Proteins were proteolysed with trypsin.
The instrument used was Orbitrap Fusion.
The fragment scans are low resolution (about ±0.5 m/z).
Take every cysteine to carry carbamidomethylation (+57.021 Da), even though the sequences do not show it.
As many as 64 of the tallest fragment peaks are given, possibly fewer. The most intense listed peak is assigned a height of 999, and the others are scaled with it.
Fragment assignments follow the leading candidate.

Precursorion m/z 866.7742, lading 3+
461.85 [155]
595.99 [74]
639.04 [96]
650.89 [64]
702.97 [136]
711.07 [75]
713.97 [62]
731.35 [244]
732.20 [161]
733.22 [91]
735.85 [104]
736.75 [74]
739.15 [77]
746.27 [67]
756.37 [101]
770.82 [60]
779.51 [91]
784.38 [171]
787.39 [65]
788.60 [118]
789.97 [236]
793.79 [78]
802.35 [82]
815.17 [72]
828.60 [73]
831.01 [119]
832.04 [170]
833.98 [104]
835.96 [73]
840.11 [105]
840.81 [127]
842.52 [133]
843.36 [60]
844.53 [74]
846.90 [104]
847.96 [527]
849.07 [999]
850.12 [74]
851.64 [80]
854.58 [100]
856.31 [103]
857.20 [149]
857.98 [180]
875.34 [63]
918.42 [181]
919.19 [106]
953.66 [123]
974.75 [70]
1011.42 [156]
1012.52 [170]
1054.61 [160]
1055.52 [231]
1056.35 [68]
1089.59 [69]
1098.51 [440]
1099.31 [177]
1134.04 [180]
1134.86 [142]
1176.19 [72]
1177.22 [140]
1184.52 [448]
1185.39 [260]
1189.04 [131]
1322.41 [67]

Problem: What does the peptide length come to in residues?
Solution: 28 amino acid residues.

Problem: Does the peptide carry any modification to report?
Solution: The answer is no.

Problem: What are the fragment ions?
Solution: 461.85 y9++ | 639.04 y13++ | 702.97 y15++ | 731.35 y16++ | 918.42 y20++ | 1011.42 y22++ | 1098.51 y24++ | 1134.04 y25++ | 1322.41 b15 | 739.15 b17++ | 1089.59 y24-H2O++ | 1184.52 y26++ or b26++

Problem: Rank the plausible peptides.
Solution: TETASSDASSSLGGAGPSLPVRPAGLGR
ID confidence: confident, 99%

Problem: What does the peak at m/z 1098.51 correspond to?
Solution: The m/z 1098.51 peak is y24++, meaning the last 24 residues (SSDASSSLGGAGPSLPVRPAGLGR), charge 2+.